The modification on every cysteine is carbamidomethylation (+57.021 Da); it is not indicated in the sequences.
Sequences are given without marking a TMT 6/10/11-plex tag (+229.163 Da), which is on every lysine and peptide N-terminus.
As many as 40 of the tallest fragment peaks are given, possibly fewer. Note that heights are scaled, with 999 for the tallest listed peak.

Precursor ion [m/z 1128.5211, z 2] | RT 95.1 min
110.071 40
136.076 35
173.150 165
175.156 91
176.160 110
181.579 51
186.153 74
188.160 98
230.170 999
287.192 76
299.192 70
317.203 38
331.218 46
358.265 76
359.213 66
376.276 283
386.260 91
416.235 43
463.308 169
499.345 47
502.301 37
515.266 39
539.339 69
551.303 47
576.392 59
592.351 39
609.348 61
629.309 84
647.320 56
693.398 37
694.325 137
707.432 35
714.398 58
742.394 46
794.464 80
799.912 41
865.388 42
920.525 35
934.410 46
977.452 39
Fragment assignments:
ion	m/z
y1	376.28
y2	463.31
y3	576.39
y4	707.43
y5	794.46
b1	317.20
y1-H2O	358.27
b3-H3PO4	515.27
b4-H3PO4	629.31
b5-H3PO4	742.39
intact tag	230.17
Candidate: SS[+79.9663]ENIQS[+79.9663]NNVSMISK, 0.70; or S[+79.9663]SENIQS[+79.9663]NNVSMISK, 0.25
From protein: Nucleoside transporter 4 (PF3D7_0103200, Q8I2A8)
Residues: 231-245
Species: Plasmodium falciparum
Measured neutral mass: 2255.028 Da

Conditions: Derived from Plasmodium falciparum 3D7. Peptides were produced with trypsin as the protease. For these measurements the instrument was Orbitrap Eclipse and fragmentation was done by HCD.